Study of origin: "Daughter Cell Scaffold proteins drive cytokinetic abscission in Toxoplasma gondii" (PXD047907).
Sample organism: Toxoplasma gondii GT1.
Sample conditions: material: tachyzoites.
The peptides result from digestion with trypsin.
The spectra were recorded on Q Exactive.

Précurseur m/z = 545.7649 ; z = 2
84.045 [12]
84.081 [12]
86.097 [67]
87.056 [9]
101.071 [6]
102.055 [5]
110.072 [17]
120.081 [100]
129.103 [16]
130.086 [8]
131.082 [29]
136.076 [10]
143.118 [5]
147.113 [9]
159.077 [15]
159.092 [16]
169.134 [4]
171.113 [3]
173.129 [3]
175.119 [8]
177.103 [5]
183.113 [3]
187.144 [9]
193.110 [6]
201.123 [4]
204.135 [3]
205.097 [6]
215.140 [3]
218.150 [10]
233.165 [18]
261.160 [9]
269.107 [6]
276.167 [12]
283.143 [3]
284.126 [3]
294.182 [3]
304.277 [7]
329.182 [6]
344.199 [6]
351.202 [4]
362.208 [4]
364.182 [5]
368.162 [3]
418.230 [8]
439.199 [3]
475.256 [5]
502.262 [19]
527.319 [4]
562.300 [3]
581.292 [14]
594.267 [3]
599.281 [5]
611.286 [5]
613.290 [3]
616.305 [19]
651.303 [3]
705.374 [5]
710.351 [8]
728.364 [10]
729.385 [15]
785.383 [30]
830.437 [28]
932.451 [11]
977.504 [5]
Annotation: 147.113 y1 | 218.150 y2 | 418.230 y4 | 581.292 y5 | 728.364 y6 | 785.383 y7 | 932.451 y8 | 159.077 b2 | 129.103 y1-H2O | 130.086 y1-NH3 | 201.123 y2-NH3 | 329.182 y3-H2O | 710.351 y6-H2O | 131.082 a2 | 368.162 int(GFY) | 439.199 int(GFYA) | 84.045 imm. E-H2O | 84.081 imm. K-NH3 | 102.055 imm. E | 120.081 imm. F | 136.076 imm. Y
Match: SAFGFYAEAK, 99%
Modified residues: none
Monoisotopic mass: 1089.5131 Da
Intensity explained: 46%
Precursor neutral mass: 1089.515 Da
Order not shown by the fragments: S1-A2, A7-E8
Further peaks fit a co-eluting peptide: LFTLNPETR [z=2] - 175.119 y1 | 261.160 b2 | 276.167 y2 | 362.208 b3 | 502.262 y4 | 616.305 y5 | 729.385 y6 | 830.437 y7 | 977.504 y8